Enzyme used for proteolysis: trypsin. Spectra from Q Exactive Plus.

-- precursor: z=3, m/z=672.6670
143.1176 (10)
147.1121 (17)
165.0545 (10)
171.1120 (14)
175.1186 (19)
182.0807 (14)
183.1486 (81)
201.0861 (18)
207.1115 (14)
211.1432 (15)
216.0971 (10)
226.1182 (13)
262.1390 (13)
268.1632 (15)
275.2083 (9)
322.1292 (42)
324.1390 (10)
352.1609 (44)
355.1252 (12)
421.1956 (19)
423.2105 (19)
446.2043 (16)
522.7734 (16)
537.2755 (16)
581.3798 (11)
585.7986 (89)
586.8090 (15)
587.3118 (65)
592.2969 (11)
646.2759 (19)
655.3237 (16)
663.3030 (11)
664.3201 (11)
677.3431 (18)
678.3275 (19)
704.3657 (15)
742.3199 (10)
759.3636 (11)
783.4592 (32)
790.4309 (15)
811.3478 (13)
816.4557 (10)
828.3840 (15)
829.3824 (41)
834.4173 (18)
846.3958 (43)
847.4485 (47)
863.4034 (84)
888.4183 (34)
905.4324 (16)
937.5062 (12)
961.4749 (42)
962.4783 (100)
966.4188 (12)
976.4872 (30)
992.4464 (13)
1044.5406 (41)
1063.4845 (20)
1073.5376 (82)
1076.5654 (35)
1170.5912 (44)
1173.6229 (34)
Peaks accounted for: 175.1186 -> y1 +R, 678.3275 -> y5, 863.4034 -> y7 +GQ, 976.4872 -> y8 +L, 1073.5376 -> y9 +P, 537.2755 -> y9 2+, 1170.5912 -> y10 +P, 585.7986 -> y10 2+, 646.2759 -> b7, 759.3636 -> b8 +L, 846.3958 -> b9 +S, 677.3431 -> y12-NH3 2+, 828.3840 -> b9-H2O, 268.1632 -> internal-PLG
Call: SGGSKDNLSPPLGQC[+57.0215]LTER (0.90)
PTMs: carbamidomethylation on C15
Share of listed intensity explained: 31%
Cleavages seen: 8 of 18
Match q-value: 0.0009
Precursor neutral mass: 2014.979 Da